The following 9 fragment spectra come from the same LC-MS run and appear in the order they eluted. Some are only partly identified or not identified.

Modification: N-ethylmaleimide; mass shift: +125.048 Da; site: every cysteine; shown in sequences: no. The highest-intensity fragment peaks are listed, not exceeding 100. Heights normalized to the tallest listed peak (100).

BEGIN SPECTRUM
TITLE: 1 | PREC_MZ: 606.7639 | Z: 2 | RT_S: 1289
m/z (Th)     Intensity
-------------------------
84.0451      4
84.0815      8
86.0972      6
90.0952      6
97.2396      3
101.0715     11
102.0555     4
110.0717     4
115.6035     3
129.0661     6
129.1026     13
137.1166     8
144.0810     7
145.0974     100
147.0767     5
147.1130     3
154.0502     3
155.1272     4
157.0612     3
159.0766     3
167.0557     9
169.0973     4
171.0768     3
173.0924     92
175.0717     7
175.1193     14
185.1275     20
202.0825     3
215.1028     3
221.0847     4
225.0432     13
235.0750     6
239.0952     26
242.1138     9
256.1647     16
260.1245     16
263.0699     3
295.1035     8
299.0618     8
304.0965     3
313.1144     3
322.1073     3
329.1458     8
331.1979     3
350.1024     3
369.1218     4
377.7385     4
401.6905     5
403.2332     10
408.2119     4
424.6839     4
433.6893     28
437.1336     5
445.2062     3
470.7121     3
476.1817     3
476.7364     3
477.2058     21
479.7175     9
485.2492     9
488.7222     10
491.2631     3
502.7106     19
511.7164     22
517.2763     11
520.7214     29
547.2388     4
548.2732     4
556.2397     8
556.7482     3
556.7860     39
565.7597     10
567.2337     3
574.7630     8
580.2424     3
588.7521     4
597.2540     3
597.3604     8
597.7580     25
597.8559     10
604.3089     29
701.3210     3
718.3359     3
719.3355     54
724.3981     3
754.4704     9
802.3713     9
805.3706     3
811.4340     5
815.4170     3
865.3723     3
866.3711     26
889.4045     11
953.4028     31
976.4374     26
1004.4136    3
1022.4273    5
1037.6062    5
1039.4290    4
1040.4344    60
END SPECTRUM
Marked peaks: 185.1275 y1 +R[+10.0083] | 256.1647 y2 +A | 403.2332 y3 +F | 517.2763 y4 +N | 604.3089 y5 +S | 719.3355 y6 +D | 866.3711 y7 +M[+15.9949] | 433.6893 y7^2 | 953.4028 y8 +S | 477.2058 y8^2 | 1040.4344 y9 +S | 520.7214 y9^2 | 556.2397 y10^2 +A | 173.0924 b2 +TA | 260.1245 b3 +S | 701.3210 y6-H2O | 802.3713 y7-CH4SO | 401.6905 y7-CH4SO^2 | 424.6839 y7-H2O^2 | 889.4045 y8-CH4SO | 445.2062 y8-CH4SO^2 | 976.4374 y9-CH4SO | 1022.4273 y9-H2O | 488.7222 y9-CH4SO^2 | 511.7164 y9-H2O^2 | 547.2388 y10-H2O^2 | 242.1138 b3-H2O | 329.1458 b4-H2O | 476.1817 b5-H2O | 145.0974 a2 | 574.7630 precursor-CH4SO^2 | 597.7580 precursor-H2O^2 | 147.0767 int. SS-CO | 157.0612 int. SS-H2O | 159.0766 int. AS | 175.0717 int. SS | 202.0825 int. SN | 235.0750 int. SM[+15.9949] | 263.0699 int. M[+15.9949]D | 304.0965 int. SSM[+15.9949]-H2O | 322.1073 int. SSM[+15.9949] | 350.1024 int. SM[+15.9949]D | 437.1336 int. SSM[+15.9949]D
Proposed peptide: TASSM[+15.9949]DSNFAR[+10.0083] (99%)
Modifications: oxidation on M5 and a heavy SILAC label on R11 | Chemical formula: C41[13C]6H75N11[15N]4O20S | Share of listed intensity explained: 67% | From protein: Cwc25 (Cwc25, Q9VQF5) | Residues the ladder does not order: none

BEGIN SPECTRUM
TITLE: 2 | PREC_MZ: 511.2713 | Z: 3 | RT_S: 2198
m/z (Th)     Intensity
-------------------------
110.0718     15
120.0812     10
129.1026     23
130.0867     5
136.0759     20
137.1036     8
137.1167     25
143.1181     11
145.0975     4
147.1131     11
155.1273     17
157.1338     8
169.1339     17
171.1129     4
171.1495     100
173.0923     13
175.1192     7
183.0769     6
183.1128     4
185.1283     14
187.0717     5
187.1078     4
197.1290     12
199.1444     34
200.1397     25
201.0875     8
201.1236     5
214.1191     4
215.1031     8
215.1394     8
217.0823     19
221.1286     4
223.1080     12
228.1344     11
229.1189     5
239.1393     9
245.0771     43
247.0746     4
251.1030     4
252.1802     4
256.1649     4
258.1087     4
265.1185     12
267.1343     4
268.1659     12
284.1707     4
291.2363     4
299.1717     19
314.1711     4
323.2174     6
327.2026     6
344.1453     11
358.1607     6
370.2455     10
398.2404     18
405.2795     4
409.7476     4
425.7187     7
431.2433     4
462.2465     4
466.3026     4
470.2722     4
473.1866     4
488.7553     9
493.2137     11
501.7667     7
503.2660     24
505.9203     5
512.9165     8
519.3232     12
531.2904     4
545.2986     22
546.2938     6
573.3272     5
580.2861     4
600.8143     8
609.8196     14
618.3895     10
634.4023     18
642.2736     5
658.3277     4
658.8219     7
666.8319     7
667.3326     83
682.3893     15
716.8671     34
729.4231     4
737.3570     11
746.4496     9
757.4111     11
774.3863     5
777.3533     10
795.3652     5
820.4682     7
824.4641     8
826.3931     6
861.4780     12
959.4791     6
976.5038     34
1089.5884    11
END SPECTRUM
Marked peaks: 155.1273 y1 +K[+8.0142] | 291.2363 y2 +K[+8.0142] | 405.2795 y3 +N | 519.3232 y4 +N | 618.3895 y5 +V | 746.4496 y6 +Q | 861.4780 y7 +D | 431.2433 y7^2 | 976.5038 y8 +D | 488.7553 y8^2 | 1089.5884 y9 +I | 545.2986 y9^2 | 609.8196 y10^2 +E | 667.3326 y11^2 +D | 716.8671 y12^2 +V | 199.1444 b2 +VV | 314.1711 b3 +D | 137.1167 y1-H2O | 729.4231 y6-NH3 | 959.4791 y8-NH3 | 600.8143 y10-H2O^2 | 658.3277 y11-H2O^2 | 658.8219 y11-NH3^2 | 171.1495 a2 | 344.1453 int. VDE | 358.1607 int. DEI | 473.1866 int. DEID
Proposed peptide: VVDEIDDQVNNK[+8.0142]K[+8.0142] (99%)
Modifications: a heavy SILAC label on K12 and a heavy SILAC label on K13 | Chemical formula: C51[13C]12H106N14[15N]4O25 | Share of listed intensity explained: 42% | From protein: Zinc finger protein indra (indra, Q8IRH5) | Residues the ladder does not order: none

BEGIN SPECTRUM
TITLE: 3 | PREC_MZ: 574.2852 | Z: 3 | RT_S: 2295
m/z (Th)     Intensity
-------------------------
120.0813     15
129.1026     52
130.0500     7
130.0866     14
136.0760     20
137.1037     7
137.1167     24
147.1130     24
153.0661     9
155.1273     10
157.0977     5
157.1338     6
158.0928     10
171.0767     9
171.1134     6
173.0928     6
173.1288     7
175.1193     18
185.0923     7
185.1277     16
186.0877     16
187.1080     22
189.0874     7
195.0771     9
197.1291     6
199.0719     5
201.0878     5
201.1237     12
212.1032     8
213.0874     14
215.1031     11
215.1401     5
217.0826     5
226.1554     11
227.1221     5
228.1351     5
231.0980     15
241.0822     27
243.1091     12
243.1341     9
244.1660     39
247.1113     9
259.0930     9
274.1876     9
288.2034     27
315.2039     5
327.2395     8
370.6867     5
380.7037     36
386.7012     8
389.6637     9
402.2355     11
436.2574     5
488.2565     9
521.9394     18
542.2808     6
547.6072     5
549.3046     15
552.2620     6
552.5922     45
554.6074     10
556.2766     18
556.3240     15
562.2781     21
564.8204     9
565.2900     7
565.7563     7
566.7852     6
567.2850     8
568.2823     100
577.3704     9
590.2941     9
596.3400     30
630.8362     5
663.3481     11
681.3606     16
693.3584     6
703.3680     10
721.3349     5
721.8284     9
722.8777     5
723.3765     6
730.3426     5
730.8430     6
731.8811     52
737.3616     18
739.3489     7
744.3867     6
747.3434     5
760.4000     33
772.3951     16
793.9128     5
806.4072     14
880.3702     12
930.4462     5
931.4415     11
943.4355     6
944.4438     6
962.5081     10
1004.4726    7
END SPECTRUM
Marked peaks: 147.1130 y1 +K | 244.1660 y2 +P | 315.2039 y3 +A | 402.2355 y4 +S | 549.3046 y5 +F | 663.3481 y6 +N | 760.4000 y7 +P | 380.7037 y7^2 | 1004.4726 y9 +DE | 566.7852 y10^2 +K | 630.8362 y11^2 +K | 681.3606 y12^2 +T | 731.8811 y13^2 +T | 488.2565 y13^3 | 521.9394 y14^3 +T | 259.0930 b2 +[+42.0106]-DT | 739.3489 b13^2 | 129.1026 y1-H2O | 130.0866 y1-NH3 | 226.1554 y2-H2O | 722.8777 y13-H2O^2 | 241.0822 b2-H2O | 943.4355 b8-H2O | 730.3426 b13-H2O^2 | 130.0500 a1 | 231.0980 a2 | 568.2823 precursor-H2O^3 | 120.0813 imm(F) | 567.2850 y10^2 iso1 | 723.3765 y13-H2O^2 iso1 | 730.8430 b13-H2O^2 iso1 | 944.4438 b8-H2O iso1
Proposed peptide: [+42.0106]-DTTTKKDEPNFSAPK (80%)

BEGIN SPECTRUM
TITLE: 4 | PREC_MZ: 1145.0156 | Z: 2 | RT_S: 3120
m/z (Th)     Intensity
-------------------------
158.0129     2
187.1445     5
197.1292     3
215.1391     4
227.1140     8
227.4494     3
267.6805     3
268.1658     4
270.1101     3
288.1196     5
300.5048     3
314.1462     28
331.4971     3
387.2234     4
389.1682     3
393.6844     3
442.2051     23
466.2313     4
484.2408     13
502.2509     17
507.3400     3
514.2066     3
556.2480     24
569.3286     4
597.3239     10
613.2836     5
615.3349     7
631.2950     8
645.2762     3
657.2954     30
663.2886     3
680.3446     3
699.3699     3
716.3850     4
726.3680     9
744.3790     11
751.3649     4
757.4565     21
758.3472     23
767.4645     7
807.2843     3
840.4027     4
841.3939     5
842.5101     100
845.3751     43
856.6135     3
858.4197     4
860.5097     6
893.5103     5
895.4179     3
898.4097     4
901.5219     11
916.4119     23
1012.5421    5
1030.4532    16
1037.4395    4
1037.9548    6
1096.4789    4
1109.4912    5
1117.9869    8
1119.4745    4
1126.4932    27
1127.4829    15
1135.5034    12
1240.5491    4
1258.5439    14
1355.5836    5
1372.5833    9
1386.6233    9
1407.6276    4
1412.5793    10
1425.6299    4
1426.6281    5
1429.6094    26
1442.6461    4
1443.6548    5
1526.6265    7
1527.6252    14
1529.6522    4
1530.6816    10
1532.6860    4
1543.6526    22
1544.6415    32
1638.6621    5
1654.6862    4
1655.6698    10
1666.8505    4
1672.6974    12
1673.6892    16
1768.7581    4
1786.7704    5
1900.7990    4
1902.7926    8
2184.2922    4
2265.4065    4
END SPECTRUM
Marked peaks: 227.1140 y2 +AH | 314.1462 y3 +S | 442.2051 y5 +GA | 556.2480 y6 +N | 657.2954 y7 +T | 758.3472 y8 +T | 845.3751 y9 +S | 916.4119 y10 +A | 1030.4532 y11 +N | 1258.5439 y13 +NN | 1372.5833 y14 +N | 1429.6094 y15 +G | 1543.6526 y16 +N | 1672.6974 y17 +E | 1900.7990 y19 +DL | 215.1391 b2 +LT | 387.2234 b4 +AT | 502.2509 b5 +D | 615.3349 b6 +L | 744.3790 b7 +E | 858.4197 b8 +N | 1442.6461 b14 | 1412.5793 y15-NH3 | 1526.6265 y16-NH3 | 1654.6862 y17-H2O | 1655.6698 y17-NH3 | 1768.7581 y18-NH3 | 197.1292 b2-H2O | 268.1658 b3-H2O | 484.2408 b5-H2O | 597.3239 b6-H2O | 726.3680 b7-H2O | 840.4027 b8-H2O | 841.3939 b8-NH3 | 898.4097 b9-NH3 | 1126.4932 b11-NH3 | 1240.5491 b12-NH3 | 1425.6299 b14-NH3 | 187.1445 a2 | 716.3850 a7 | 1135.5034 precursor-NH3^2 | 270.1101 int. ATD-H2O | 288.1196 int. ATD | 389.1682 int. TATD | 1426.6281 b14-NH3 iso1 | 1443.6548 b14 iso1 | 1527.6252 y16-NH3 iso1 | 1673.6892 y17 iso1
Proposed peptide: LTATDLENGNNNNASTTNGASAH selected as M+2 (98%)
Modifications: none | Chemical formula: C89H143N31O40 | Share of listed intensity explained: 60% | From protein: Tudor and KH domain-containing protein homolog (papi, Q9VQ91) | Residues the ladder does not order: L1-T2, A3-T4, G19-A20, A22-H23

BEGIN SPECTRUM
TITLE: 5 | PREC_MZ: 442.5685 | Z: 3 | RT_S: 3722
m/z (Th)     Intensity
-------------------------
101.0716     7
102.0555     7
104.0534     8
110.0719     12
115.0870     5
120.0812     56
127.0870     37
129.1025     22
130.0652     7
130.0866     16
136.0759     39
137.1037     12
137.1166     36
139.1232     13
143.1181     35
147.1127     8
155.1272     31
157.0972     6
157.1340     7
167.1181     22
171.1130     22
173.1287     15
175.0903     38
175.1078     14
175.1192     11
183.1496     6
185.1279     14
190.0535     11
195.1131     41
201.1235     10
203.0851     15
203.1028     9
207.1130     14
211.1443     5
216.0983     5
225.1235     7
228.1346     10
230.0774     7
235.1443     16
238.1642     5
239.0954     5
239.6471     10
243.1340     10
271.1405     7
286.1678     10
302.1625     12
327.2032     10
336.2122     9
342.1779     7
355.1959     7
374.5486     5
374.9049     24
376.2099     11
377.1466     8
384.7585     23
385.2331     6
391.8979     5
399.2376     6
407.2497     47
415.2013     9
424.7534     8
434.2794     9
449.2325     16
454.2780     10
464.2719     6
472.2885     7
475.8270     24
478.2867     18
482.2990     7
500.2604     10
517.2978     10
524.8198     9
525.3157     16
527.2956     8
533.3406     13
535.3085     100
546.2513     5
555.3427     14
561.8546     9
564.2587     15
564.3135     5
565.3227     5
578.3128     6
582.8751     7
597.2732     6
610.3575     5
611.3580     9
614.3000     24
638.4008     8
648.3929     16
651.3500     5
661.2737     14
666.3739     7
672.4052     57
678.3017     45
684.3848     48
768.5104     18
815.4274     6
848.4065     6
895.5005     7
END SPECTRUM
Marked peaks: 155.1272 y1 +K[+8.0142] | 302.1625 y2 +M[+15.9949] | 449.2325 y3 +F | 564.2587 y4 +D | 678.3017 y5 +N | 848.4065 y7 +GL | 336.2122 b4 | 407.2497 b5 +A | 478.2867 b6 +A | 239.6471 b6^2 | 535.3085 b7 +G | 648.3929 b8 +L | 137.1166 y1-H2O | 238.1642 y2-CH4SO | 385.2331 y3-CH4SO | 500.2604 y4-CH4SO | 546.2513 y4-H2O | 614.3000 y5-CH4SO | 661.2737 y5-NH3 | 517.2978 b7-H2O | 271.1405 int. GAAA | 377.1466 int. NDF | 104.0534 imm(M) | 120.0812 imm(F)
Proposed peptide: K[+8.0142]GAAAAGLNDFM[+15.9949]K[+8.0142] (99%)
Modifications: a heavy SILAC label on K1, oxidation on M12 and a heavy SILAC label on K13 | Chemical formula: C44[13C]12H92N12[15N]4O18S | Share of listed intensity explained: 34% | From protein: Stress-induced-phosphoprotein 1 (Stip1, Q9VPN5) | Residues the ladder does not order: K1-A4

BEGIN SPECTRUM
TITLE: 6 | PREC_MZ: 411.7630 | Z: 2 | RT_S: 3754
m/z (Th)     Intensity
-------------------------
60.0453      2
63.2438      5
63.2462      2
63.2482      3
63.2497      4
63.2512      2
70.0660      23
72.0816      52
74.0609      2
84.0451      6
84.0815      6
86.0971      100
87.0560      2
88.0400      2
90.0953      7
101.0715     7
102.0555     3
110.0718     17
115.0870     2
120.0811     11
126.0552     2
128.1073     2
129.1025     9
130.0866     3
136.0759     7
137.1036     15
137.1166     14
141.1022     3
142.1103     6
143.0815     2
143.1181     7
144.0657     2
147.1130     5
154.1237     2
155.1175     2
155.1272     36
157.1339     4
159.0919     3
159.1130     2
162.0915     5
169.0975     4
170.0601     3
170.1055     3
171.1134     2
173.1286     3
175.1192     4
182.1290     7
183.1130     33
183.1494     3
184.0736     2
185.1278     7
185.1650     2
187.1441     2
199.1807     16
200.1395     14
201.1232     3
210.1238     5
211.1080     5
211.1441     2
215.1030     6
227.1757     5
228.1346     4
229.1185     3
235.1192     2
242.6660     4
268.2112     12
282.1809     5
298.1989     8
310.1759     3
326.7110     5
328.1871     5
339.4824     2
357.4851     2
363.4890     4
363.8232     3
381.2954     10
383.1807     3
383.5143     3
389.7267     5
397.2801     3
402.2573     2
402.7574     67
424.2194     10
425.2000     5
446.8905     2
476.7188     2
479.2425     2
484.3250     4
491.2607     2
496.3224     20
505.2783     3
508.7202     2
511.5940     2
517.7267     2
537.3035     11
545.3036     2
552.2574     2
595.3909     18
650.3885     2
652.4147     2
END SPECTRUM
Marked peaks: 155.1272 y1 +K[+8.0142] | 268.2112 y2 +I | 381.2954 y3 +L | 496.3224 y4 +D | 595.3909 y5 +V | 298.1989 y5^2 | 228.1346 b2 +QV | 137.1166 y1-H2O | 210.1238 b2-H2O | 211.1080 b2-NH3 | 310.1759 b3-NH3 | 424.2194 b4-H2O | 425.2000 b4-NH3 | 537.3035 b5-H2O | 650.3885 b6-H2O | 101.0715 a1 | 200.1395 a2 | 402.7574 precursor-H2O^2 | 199.1807 int. LI-CO | 201.1232 int. DL-CO | 215.1030 int. VD | 227.1757 int. LI | 229.1185 int. DL | 328.1871 int. VDL | 72.0816 imm(V) | 84.0451 imm(Q-NH3) | 86.0971 imm(L/I) | 88.0400 imm(D)
Proposed peptide: QVVDLIK[+8.0142] (99%)
Modifications: a heavy SILAC label on K7 | Chemical formula: C31[13C]6H67N7[15N]2O11 | Share of listed intensity explained: 58% | From protein: LD13361p (Snx27, Q9W486) | Residues the ladder does not order: Q1-V2

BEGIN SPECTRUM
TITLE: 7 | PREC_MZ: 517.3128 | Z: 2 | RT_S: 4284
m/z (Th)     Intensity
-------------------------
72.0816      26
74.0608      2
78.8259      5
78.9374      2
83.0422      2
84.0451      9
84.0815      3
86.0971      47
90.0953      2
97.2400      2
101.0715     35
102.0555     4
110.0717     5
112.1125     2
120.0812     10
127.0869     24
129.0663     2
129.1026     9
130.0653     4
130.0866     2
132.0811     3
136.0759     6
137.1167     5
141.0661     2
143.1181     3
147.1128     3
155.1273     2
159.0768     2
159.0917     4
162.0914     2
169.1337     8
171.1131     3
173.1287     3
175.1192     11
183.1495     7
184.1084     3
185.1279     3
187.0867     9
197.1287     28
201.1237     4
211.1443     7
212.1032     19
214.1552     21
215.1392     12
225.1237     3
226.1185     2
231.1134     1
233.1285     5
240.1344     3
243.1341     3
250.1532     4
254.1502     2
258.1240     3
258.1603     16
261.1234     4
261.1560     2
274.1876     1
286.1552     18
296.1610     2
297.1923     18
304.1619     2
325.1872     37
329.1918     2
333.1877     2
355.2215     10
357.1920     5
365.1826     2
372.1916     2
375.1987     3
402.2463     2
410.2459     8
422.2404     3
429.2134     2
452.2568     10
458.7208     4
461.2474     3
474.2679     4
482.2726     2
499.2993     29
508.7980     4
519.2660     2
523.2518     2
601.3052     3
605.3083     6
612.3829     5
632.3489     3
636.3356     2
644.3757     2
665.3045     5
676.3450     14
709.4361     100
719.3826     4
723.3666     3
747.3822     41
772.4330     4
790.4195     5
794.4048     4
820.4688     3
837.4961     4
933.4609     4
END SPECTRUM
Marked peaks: 175.1192 y1 +R | 274.1876 y2 +V | 402.2463 y3 +Q | 499.2993 y4 +P | 250.1532 y4^2 | 612.3829 y5 +L | 709.4361 y6 +P | 355.2215 y6^2 | 837.4961 y7 +Q | 197.1287 b2 +[+26.0157]-LG | 325.1872 b3 +Q | 422.2404 b4 +P | 482.2726 y4-NH3 | 820.4688 y7-NH3 | 112.1125 a1 | 169.1337 a2 | 297.1923 a3 | 508.7980 precursor-NH3^2 | 183.1495 int. PL-CO | 211.1443 int. PL | 226.1185 int. QP | 72.0816 imm(V) | 84.0451 imm(Q-NH3) | 86.0971 imm(L/I) | 101.0715 imm(Q)
Proposed peptide: [+26.0157]-LGQPLPQVR (90%)
Modifications: an acetaldehyde adduct on the N-terminus | Share of listed intensity explained: 51% | Residues the ladder does not order: L1-G2

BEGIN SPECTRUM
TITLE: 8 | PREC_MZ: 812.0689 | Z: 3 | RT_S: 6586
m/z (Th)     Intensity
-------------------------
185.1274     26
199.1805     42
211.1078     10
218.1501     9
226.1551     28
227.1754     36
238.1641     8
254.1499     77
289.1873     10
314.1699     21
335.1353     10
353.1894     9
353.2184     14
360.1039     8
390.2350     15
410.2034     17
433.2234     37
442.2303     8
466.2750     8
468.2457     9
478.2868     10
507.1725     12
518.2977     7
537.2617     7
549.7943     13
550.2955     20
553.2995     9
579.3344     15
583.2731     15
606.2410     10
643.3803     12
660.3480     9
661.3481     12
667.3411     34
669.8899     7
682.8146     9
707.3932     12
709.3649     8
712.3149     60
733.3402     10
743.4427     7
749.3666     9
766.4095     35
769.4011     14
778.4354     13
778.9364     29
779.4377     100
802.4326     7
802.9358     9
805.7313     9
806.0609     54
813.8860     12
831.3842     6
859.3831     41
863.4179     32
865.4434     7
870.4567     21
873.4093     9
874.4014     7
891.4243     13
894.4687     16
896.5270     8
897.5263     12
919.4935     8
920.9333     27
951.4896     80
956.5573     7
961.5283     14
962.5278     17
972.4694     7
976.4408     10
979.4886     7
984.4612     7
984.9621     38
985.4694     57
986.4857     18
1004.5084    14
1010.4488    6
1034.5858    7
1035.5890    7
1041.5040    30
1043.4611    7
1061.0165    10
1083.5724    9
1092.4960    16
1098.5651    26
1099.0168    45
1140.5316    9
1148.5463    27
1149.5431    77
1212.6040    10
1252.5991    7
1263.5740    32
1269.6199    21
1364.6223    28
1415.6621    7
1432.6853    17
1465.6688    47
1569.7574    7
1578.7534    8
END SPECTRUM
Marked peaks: 185.1274 y1 +R[+10.0083] | 314.1699 y2 +E | 865.4434 y6 | 433.2234 y6^2 | 749.3666 y11^2 | 813.8860 y12^2 +E | 863.4179 y13^2 +V | 920.9333 y14^2 +D | 984.9621 y15^2 +Q | 1041.5040 y16^2 +I | 1099.0168 y17^2 +D | 1149.5431 y18^2 +T | 238.1641 b2 +K[+8.0142]T | 353.1894 b3 +D | 466.2750 b4 +I | 709.3649 b6 +QD | 1212.6040 b10 | 1569.7574 b13 +LED | 1061.0165 b17^2 | 976.4408 y15-NH3^2 | 1140.5316 y18-H2O^2 | 806.0609 precursor-H2O^3 | 410.2034 int. DQR[+10.0083] | 985.4694 y15^2 iso1
Proposed peptide: K[+8.0142]TDIQDVEQFLEDQR[+10.0083]QEER[+10.0083] (99%)
Modifications: a heavy SILAC label on K1, a heavy SILAC label on R15 and a heavy SILAC label on R19 | Chemical formula: C82[13C]18H160N20[15N]10O39 | Share of listed intensity explained: 30% | From protein: Ribosome biogenesis protein NOP53 (CG1785, Q9W3C2) | Residues the ladder does not order: Q9-F10, L11-D13, Q14-E17

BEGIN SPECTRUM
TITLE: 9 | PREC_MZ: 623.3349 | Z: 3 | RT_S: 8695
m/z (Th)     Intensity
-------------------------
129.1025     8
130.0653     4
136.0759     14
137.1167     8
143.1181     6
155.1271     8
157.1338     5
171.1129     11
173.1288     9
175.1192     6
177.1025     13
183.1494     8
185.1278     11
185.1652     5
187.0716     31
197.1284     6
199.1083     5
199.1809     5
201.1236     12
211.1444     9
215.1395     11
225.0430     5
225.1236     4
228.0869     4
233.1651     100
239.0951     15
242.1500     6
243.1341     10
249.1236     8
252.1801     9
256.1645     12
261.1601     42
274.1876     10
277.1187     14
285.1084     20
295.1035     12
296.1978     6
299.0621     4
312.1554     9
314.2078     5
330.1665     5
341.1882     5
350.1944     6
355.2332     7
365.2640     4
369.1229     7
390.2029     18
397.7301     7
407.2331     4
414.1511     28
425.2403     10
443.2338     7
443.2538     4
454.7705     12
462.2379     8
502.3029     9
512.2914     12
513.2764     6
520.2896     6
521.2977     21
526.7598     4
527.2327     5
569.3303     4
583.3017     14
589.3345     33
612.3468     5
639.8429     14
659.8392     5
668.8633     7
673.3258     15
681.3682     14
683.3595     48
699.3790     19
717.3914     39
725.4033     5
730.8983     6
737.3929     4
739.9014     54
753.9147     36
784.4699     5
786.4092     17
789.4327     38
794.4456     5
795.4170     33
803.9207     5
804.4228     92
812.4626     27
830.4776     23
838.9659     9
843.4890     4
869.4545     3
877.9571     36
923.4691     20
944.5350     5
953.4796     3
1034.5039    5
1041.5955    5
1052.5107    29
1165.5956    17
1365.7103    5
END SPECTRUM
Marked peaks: 155.1271 y1 +K[+8.0142] | 443.2338 y5 | 673.3258 y7 +TE | 786.4092 y8 +L | 923.4691 y9 +H | 462.2379 y9^2 | 1052.5107 y10 +E | 526.7598 y10^2 | 1165.5956 y11 +I | 583.3017 y11^2 | 639.8429 y12^2 +L | 1365.7103 y13 +S | 683.3595 y13^2 | 739.9014 y14^2 +L | 804.4228 y15^2 +E | 877.9571 y16^2 +F | 261.1601 b2 +LF | 390.2029 b3 +E | 137.1167 y1-H2O | 1034.5039 y10-H2O | 730.8983 y14-H2O^2 | 795.4170 y15-H2O^2 | 589.3345 b10-H2O^2 | 233.1651 a2 | 173.1288 int. LS-CO | 197.1284 int. LT-H2O | 201.1236 int. LS | 215.1395 int. LT | 225.1236 int. EL-H2O | 243.1341 int. EL | 249.1236 int. FE-CO | 277.1187 int. FE | 296.1978 int. LSL-H2O | 312.1554 int. ELS-H2O | 314.2078 int. LSL | 330.1665 int. ELS | 443.2538 int. ELSL
Proposed peptide: LFELSLIEHLTESGSGK[+8.0142] (99%)
Modifications: a heavy SILAC label on K17 | Chemical formula: C77[13C]6H134N18[15N]2O28 | Share of listed intensity explained: 53% | From protein: Probable Ufm1-specific protease 2 (Ufsp2, Q9VUR0) | Residues the ladder does not order: T11-E12, S13-G16

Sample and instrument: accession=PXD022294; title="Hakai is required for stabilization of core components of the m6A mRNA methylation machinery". The sample was sourced from Drosophila melanogaster. Sample details: strain: S2R+; material: cells; silac mix: Hakai knockdown (heavy) vs lacZ control knockdown (light), forward. Digestion of the proteins employed trypsin. MS/MS on Q Exactive Plus, fragmentation by HCD.